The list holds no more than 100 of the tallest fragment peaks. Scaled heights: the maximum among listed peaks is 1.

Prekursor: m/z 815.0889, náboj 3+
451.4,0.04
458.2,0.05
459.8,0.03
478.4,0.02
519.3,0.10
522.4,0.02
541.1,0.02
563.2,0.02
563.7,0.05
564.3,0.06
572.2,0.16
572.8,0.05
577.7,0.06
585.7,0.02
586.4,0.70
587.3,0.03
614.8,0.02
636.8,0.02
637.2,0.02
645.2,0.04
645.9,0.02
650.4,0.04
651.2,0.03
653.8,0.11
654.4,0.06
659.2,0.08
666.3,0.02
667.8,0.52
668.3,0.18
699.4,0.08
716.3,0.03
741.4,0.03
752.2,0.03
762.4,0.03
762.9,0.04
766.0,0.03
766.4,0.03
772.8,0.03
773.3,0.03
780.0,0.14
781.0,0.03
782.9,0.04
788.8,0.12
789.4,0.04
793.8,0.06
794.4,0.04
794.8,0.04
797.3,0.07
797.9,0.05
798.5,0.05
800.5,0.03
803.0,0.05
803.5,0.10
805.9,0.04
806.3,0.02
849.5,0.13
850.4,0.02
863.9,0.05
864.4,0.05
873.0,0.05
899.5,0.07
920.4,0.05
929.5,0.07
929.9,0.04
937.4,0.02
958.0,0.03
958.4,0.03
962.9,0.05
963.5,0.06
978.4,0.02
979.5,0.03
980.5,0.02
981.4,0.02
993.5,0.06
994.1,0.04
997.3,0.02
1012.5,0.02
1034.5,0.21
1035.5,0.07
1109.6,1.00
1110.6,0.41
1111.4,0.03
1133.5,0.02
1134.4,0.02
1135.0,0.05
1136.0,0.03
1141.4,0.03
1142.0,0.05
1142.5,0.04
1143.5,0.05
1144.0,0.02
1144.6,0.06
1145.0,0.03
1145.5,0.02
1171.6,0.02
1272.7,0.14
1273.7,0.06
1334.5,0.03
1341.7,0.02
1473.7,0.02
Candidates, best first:
1. (tmtpro)-VDSQDANHYPLSLIGAPGER: 99%
Mods: a TMTpro tag on the N-terminus
Formula: C100[13C]7H168N28[15N]2O35
Error: -0.6 ppm
Bond coverage: 12 of 19
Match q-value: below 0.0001
Protein match: Siderophore biosynthesis non-ribosomal peptide synthetase modules, Bacillibactin synthetase component F (KY5_0656c, A0A291Q2H8)
Location: 373-392
Protein's organism: Streptomyces formicae
Precursor neutral mass: 2442.245 Da
Order not shown by the fragments: V1-D2, S3-D5, S12-L13, P17-R20
Peak identities: 458.2: y_4; 586.4: y_6 +GA; 699.4: y_7 +I; 899.5: y_9 +SL; 1012.5: y_10 +L; 1109.6: y_11 +P; 1272.7: y_12 +Y; 762.4: y_14²⁺ +NH; 797.9: y_15²⁺ +A; 519.3: b_2 +(tmtpro)-VD; 849.5: b_5 +SQD; 920.4: b_6 +A; 1034.5: b_7 +N; 1171.6: b_8 +H; 667.8: b_9²⁺ +Y; 873.0: b_13²⁺; 929.5: b_14²⁺ +I; 958.0: b_15²⁺ +G; 993.5: b_16²⁺ +A; 788.8: y_15-H2O²⁺; 587.3: y_6 13C; 850.4: b_5 13C; 1035.5: b_7 13C; 1110.6: y_11 13C; 1273.7: y_12 13C

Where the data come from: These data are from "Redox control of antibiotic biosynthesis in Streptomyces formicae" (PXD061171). The sample was taken from Streptomyces formicae. Sample conditions: material: whole-cell biomass; medium: SFM agar; time: 5 days growth. Proteins were subjected to digestion with trypsin. Mass spectrometer Orbitrap Eclipse, fragmentation CID. Fragment m/z values are accurate only to about 0.5.